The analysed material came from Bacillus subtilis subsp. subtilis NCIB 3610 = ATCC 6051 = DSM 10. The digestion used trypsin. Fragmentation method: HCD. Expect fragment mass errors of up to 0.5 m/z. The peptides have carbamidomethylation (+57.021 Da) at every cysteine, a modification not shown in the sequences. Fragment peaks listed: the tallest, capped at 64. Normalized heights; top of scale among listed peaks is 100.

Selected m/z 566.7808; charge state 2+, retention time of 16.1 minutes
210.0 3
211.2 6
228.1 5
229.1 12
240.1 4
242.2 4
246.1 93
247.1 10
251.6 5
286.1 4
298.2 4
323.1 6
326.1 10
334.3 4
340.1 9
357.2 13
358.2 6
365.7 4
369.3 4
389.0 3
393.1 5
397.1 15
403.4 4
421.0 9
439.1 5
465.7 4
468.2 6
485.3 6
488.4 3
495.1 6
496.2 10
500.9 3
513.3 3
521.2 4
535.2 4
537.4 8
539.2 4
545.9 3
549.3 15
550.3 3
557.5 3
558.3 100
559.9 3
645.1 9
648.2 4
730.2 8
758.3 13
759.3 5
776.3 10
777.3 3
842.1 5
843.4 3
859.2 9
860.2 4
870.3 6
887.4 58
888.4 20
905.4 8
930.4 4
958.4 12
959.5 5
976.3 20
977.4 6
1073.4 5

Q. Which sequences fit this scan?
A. RAEQCIEAR - high, 99%

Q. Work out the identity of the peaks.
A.
m/z 211.2: b2-NH3
m/z 229.1: y2-NH3
m/z 246.1: y2
m/z 340.1: b3-NH3
m/z 357.2: b3
m/z 468.2: b4-NH3
m/z 485.3: b4
m/z 645.1: b5
m/z 648.2: y5
m/z 758.3: b6
m/z 776.3: y6
m/z 777.3: y6 isotope
m/z 870.3: b7-NH3
m/z 887.4: b7
m/z 888.4: b7 isotope
m/z 905.4: y7
m/z 930.4: a8
m/z 958.4: b8
m/z 976.3: y8
m/z 977.4: y8 isotope

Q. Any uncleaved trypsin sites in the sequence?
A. 1, after R1.

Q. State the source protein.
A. Prephenate dehydrogenase (tyrA, P20692), residues 354 to 362.